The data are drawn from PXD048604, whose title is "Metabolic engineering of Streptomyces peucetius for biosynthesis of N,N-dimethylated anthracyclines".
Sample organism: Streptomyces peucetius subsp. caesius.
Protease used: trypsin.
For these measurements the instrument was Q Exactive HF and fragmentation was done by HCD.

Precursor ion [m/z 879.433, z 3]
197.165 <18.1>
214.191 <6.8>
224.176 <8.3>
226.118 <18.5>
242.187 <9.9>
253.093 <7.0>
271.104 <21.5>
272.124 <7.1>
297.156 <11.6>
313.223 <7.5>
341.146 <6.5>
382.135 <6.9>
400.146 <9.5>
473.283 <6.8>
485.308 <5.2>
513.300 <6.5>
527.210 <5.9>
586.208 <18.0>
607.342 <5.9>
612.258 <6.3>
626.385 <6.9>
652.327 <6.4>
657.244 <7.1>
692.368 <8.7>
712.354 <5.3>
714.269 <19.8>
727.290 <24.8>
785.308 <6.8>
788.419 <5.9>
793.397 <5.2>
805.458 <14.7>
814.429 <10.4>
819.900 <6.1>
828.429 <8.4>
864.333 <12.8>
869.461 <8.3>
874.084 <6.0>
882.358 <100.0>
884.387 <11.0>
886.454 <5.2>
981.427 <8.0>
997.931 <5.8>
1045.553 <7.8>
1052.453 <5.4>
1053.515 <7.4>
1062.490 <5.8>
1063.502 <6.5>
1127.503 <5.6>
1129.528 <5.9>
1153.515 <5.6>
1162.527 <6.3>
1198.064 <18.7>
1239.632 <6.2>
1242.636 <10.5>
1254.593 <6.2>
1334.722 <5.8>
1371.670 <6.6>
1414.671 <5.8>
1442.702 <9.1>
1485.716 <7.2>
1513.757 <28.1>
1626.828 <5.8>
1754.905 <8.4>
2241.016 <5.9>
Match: KIAAEIQDETDRLTAVPAGAGEEDH (very high)
PTMs: none
Molecular formula: C110H178N32O43
Calculated monoisotopic mass: 2635.2726 Da
Matched intensity: 59%
Cleavages seen: 17 of 24
Source protein: DUF7455 domain-containing protein (OGH68_27805, A0ABY6ID09)
Residues: 52-76
Organism: Streptomyces peucetius
Order taken from the database: A4-E5, Q7-D8, T10-L13, G21-E22, D24-H25
Matched peaks: y2 at 271.104; y3 at 400.146; y5 at 586.208; y6 at 657.244; y7 at 714.269; y8 at 785.308; y9 at 882.358; y10 at 981.427; y11 at 1052.453; y12 at 1153.515; y16++ at 819.900; y20++ at 1062.490; y22++ at 1162.527; y23++ at 1198.064; y24++ at 1254.593; b2 at 242.187; b3 at 313.223; b5 at 513.300; b6 at 626.385; b8 at 869.461; b15++ at 828.429; b16 at 1754.905; y2-H2O at 253.093; y3-H2O at 382.135; y9-H2O at 864.333; b2-H2O at 224.176; b21-H2O++ at 1045.553; a2 at 214.191; a5 at 485.308; internal PAG at 226.118; internal AAE at 272.124; internal PAGA at 297.156